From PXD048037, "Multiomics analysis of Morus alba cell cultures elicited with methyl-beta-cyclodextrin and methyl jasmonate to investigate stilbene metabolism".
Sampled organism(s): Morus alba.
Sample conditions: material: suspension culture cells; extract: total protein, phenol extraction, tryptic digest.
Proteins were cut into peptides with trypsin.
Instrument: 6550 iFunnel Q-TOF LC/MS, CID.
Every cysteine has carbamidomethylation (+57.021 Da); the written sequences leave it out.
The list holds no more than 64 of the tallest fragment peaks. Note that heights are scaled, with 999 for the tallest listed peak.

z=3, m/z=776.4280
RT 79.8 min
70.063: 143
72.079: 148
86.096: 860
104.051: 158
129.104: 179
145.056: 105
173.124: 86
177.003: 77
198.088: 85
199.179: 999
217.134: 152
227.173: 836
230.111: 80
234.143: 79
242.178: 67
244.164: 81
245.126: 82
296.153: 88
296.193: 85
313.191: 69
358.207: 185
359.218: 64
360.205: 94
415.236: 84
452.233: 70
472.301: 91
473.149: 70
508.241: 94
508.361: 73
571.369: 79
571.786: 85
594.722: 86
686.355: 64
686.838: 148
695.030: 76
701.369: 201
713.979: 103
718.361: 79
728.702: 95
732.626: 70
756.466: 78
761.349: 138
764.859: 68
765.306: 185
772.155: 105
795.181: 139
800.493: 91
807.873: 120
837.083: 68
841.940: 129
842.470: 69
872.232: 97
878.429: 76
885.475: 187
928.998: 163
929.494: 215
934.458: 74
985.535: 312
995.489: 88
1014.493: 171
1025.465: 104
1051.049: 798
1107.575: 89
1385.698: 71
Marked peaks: y2 (234.14) | y10 (1014.49) | y11(2+) (571.79) | y18(2+) (885.48) | y19(2+) (929.00) | y20(2+) (985.54) | y21(2+) (1051.05) | y22(2+) (1107.58) | b2 (227.17) | a2 (199.18) | imm. P (70.06) | imm. V (72.08) | imm. L/I (86.10) | imm. M (104.05) | y19(2+) isotope (929.49)
Candidate sequences:
#1 IIMLSSSLVGALKPGYGAYTASK: 0.90
Modifications: none
Elemental formula: C106H175N25O31S
Calculated monoisotopic mass: 2326.2607 Da
Bonds covered: 8 of 22
From protein: Short-chain type (L484_002836, W9QIF4)
Protein positions: 160-182
Neutral mass: 2326.262 Da
Residues whose order the peaks leave open: S6-L12, P14-A21, S22-K23